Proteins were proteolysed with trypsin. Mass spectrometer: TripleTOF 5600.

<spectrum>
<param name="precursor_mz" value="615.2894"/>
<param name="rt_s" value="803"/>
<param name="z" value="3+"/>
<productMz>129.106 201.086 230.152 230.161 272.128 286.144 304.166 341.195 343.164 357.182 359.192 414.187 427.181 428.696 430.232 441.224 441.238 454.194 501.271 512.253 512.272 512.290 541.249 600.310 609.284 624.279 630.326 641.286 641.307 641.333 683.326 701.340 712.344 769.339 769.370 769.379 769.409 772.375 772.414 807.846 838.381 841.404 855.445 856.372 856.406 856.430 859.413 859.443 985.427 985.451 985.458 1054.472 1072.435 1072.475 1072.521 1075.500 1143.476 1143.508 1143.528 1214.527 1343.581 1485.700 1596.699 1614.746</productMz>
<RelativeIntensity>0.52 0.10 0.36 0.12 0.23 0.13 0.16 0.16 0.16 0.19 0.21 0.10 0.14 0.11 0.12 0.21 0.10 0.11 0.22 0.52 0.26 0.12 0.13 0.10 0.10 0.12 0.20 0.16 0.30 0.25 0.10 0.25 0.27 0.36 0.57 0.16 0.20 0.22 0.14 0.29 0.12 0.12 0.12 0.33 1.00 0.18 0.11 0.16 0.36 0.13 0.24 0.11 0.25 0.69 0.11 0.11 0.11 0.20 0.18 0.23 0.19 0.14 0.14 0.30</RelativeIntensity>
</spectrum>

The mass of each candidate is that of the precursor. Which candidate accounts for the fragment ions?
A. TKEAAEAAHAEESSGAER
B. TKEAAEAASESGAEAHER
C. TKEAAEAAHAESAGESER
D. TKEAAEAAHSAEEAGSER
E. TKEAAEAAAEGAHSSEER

Candidate B, TKEAAEAASESGAEAHER.

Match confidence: 99%
What each peak is:
m/z 201.086: internal EA
m/z 230.152: b2+
m/z 272.128: internal EAA
m/z 286.144: y2-H2O+
m/z 304.166: y2+
m/z 341.195: b3-H2O+
m/z 343.164: internal AAEA
m/z 359.192: b3+
m/z 428.696: y8++
m/z 430.232: b4+
m/z 441.224: y3+
m/z 501.271: b5+
m/z 512.253: y4+
m/z 609.284: precursor-H2O+++
m/z 624.279: y5-NH3+
m/z 630.326: b6+
m/z 641.307: y5+
m/z 683.326: b7-H2O+
m/z 701.340: b7+
m/z 712.344: y6+
m/z 769.370: y7+
m/z 772.375: b8+
m/z 807.846: y16++
m/z 838.381: y8-H2O+
m/z 841.404: b9-H2O+
m/z 856.406: y8+
m/z 859.413: b9+
m/z 985.427: y9+
m/z 1054.472: y10-H2O+
m/z 1072.475: y10+
m/z 1075.500: b11+
m/z 1143.508: y11+
m/z 1214.527: y12+
m/z 1343.581: y13+
m/z 1485.700: y15+
m/z 1596.699: y16-H2O+
m/z 1614.746: y16+